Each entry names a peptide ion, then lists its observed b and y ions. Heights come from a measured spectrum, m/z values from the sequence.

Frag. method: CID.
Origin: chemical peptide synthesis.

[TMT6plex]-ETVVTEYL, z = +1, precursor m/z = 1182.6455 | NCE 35
359.21, 3.0 (b1)
460.26, 13.0 (b2)
559.33, 23.0 (b3)
658.40, 33.0 (b4)
759.45, 36.0 (b5)
888.49, 100.0 (b6)
1051.55, 98.0 (b7)

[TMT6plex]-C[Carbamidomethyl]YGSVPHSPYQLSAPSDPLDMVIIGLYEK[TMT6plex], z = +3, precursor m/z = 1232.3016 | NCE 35
376.28, 16.9 (y1)
390.20, 1.3 (b1)
476.29, 2.6 (y6 2+)
505.32, 9.1 (y2)
515.75, 5.2 (b7 2+)
532.83, 2.6 (y7 2+)
553.26, 9.1 (b2)
559.27, 9.1 (b8 2+)
582.37, 2.6 (y8 2+)
607.79, 5.2 (b9 2+)
610.29, 3.9 (b3)
647.89, 5.2 (y9 2+)
668.38, 18.2 (y3)
689.33, 7.8 (b10 2+)
697.32, 13.0 (b4)
705.40, 5.2 (y10 2+)
753.36, 14.3 (b11 2+)
761.94, 7.8 (y11 2+)
781.47, 10.4 (y4)
796.39, 44.2 (b5)
809.90, 13.0 (b12 2+)
810.47, 18.2 (y12 2+)
838.49, 48.0 (y5)
853.41, 14.3 (b13 2+)
867.98, 7.8 (y13 2+)
888.93, 29.9 (b14 2+)
893.44, 44.2 (b6)
911.50, 3.9 (y14 2+)
937.46, 14.3 (b15 2+)
951.57, 33.8 (y6)
960.02, 19.5 (y15 2+)
980.97, 14.3 (b16 2+)
995.54, 11.7 (y16 2+)
1030.50, 33.8 (b7)
1038.49, 90.9 (b17 2+)
1064.66, 41.6 (y7)
1087.01, 18.2 (b18 2+)
1095.60, 11.7 (y18 2+)
1117.53, 32.5 (b8)
1143.56, 36.4 (b19 2+)
1159.63, 18.2 (y19 2+)
1163.72, 29.9 (y8)
1201.07, 100.0 (b20 2+)
1214.58, 35.1 (b9)
1241.16, 7.8 (y20 2+)
1266.59, 26.0 (b21 2+)
1289.69, 16.9 (y21 2+)
1294.76, 29.9 (y9)
1316.12, 24.7 (b22 2+)
1372.67, 23.4 (b23 2+)
1377.65, 5.2 (b10)
1401.73, 14.3 (y23 2+)
1409.79, 14.3 (y10)
1429.21, 20.8 (b24 2+)
1450.26, 9.1 (y24 2+)
1457.72, 19.5 (b25 2+)
1499.79, 9.1 (y25 2+)
1505.70, 15.6 (b11)
1514.26, 14.3 (b26 2+)
1522.88, 6.5 (y11)
1543.31, 2.6 (y26 2+)
1571.82, 11.7 (y27 2+)
1595.79, 6.5 (b27 2+)
1618.79, 5.2 (b12)
1619.93, 46.8 (y12)
1653.35, 5.2 (y28 2+)
1660.31, 13.0 (b28 2+)
1705.82, 7.8 (b13)
1734.95, 10.4 (y13)
1776.86, 15.6 (b14)
1821.99, 3.9 (y14)
1873.91, 2.6 (b15)
1919.04, 22.1 (y15)
1960.94, 5.2 (b16)
1990.08, 3.9 (y16)

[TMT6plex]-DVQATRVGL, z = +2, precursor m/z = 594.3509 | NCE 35
189.12, 4.0 (y2)
222.65, 1.0 (y4 2+)
273.17, 13.0 (y5 2+)
288.19, 5.0 (y3)
345.20, 68.0 (b1)
372.72, 8.0 (y7 2+)
444.27, 32.0 (b2)
450.76, 100.0 (b6 2+)
500.29, 18.0 (b7 2+)
528.80, 29.0 (b8 2+)
545.34, 13.0 (y5)
572.32, 97.0 (b3)
616.38, 19.0 (y6)
643.36, 43.0 (b4)
744.41, 53.0 (b5)
843.50, 82.0 (y8)
900.51, 2.0 (b6)

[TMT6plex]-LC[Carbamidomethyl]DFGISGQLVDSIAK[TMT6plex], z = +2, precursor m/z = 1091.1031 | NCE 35
343.25, 6.0 (b1)
376.28, 28.0 (y1)
447.31, 16.0 (y2)
503.28, 17.0 (b2)
560.40, 12.0 (y3)
580.35, 1.0 (y9 2+)
618.31, 81.0 (b3)
623.86, 1.0 (y10 2+)
647.43, 100.0 (y4)
708.92, 13.0 (y12 2+)
762.46, 24.0 (y5)
765.38, 24.0 (b4)
782.45, 3.0 (y13 2+)
822.40, 19.0 (b5)
861.52, 13.0 (y6)
919.98, 6.0 (y15 2+)
935.49, 48.0 (b6)
974.61, 10.0 (y7)
1022.52, 31.0 (b7)
1079.54, 7.0 (b8)
1159.69, 13.0 (y9)
1207.60, 10.0 (b9)
1246.72, 35.0 (y10)
1320.68, 10.0 (b10)
1359.80, 5.0 (y11)
1416.83, 18.0 (y12)
1419.75, 15.0 (b11)
1534.78, 98.0 (b12)
1563.89, 37.0 (y13)
1621.81, 8.0 (b13)
1734.89, 12.0 (b14)
1805.93, 13.0 (b15)
1838.95, 8.0 (y15)

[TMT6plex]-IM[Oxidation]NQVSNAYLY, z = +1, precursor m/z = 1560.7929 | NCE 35
490.29, 1.0 (b2)
604.33, 2.0 (b3)
732.39, 11.0 (b4)
831.46, 21.0 (b5)
918.49, 8.0 (b6)
1032.53, 22.0 (b7)
1103.57, 46.0 (b8)
1266.64, 75.0 (b9)
1379.72, 100.0 (b10)